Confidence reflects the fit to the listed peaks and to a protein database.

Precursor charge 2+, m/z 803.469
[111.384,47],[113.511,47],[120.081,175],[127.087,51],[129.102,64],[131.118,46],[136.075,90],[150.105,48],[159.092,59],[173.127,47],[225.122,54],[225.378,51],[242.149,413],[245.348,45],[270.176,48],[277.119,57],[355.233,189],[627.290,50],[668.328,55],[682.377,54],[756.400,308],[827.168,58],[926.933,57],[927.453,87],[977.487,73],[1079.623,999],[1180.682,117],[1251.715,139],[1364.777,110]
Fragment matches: y6 at 756.400, y9 at 1079.623, y10 at 1180.682, y11 at 1251.715, y12 at 1364.777, b2 at 242.149, b3 at 355.233, b2-NH3 at 225.122
Best hit: LQLATPLLPQEVQR (0.90)
Modifications: none
Molecular formula: C72H124N20O21
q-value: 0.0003
From protein: Multidrug resistance protein MexB (mexB, P52002)
Position in protein: 111-124
Neutral mass: 1604.923 Da
Residues the ladder does not order: L1-Q2, P6-L8, P9-R14

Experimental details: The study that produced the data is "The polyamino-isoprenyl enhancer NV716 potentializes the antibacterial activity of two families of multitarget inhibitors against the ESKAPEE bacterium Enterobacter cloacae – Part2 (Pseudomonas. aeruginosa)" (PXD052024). The sample under study is from Pseudomonas aeruginosa BWHPSA046. Conditions of this sample: strain: PAO1; material: total cell lysate; extract: streptavidin enrichment of desthiobiotin-clicked proteins. Protein cleavage by trypsin. Measured on Q Exactive Plus. Multiply charged fragments may be listed at their singly charged m/z, since the data were charge-deconvoluted.